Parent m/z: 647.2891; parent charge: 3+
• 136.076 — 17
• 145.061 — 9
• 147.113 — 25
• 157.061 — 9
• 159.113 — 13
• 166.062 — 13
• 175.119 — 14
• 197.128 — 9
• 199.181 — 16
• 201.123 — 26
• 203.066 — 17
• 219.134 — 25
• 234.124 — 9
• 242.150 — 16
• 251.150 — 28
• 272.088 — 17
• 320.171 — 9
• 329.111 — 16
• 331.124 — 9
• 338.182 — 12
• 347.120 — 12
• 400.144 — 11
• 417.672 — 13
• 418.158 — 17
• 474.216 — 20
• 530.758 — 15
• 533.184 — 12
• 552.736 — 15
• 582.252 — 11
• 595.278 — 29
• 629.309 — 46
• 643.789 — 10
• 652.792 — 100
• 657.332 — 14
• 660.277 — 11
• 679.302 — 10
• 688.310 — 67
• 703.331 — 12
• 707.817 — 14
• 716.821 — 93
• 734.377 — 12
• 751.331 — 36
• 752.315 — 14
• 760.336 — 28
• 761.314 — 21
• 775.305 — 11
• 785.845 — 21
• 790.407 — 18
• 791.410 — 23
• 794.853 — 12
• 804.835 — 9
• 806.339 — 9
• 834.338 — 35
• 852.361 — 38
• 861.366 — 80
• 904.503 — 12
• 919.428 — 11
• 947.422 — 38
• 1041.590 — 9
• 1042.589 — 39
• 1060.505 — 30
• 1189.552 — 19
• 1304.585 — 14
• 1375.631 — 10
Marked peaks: 219.134 is y2+ +IS | 201.123 is b2+ +LS | 338.182 is b3+ +H | 582.252 is b5+ +ED | 834.338 is b7+ +DH | 417.672 is b7++ | 947.422 is b8+ +I | 474.216 is b8++ | 1060.505 is b9+ +L | 530.758 is b9++ | 1189.552 is b10+ +E | 595.278 is b10++ | 1304.585 is b11+ +D | 652.792 is b11++ | 688.310 is b12++ +A | 716.821 is b13++ +G | 760.336 is b14++ +S | 861.366 is b16++ +SD | 320.171 is b3-H2O+ | 643.789 is b11-H2O++ | 679.302 is b12-H2O++ | 707.817 is b13-H2O++ | 751.331 is b14-H2O++ | 794.853 is b15-H2O++ | 852.361 is b16-H2O++ | 806.339 is a7+ | 919.428 is a8+ | 145.061 is internal GS | 203.066 is internal SD | 251.150 is internal HI | 331.124 is internal DAGS | 347.120 is internal GSSD
Sequences that fit:
* LSHEDDHILEDAGSSDIS - 99%
Calculated mass: 1938.8443 Da
Precursor mass error: +0.6 ppm
Protein match: PHD finger protein 3 (PHF3, Q92576)
Species: Homo sapiens
Neutral mass: 1938.845 Da

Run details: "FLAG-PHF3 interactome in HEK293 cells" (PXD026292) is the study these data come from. Sample from Homo sapiens. Recorded for this sample: strain: HEK293T; material: cells (anti-FLAG immunoprecipitate); time: 48 h after transfection. Cleaved with trypsin. The fragmentation method was HCD, and the measurements were made on Q Exactive.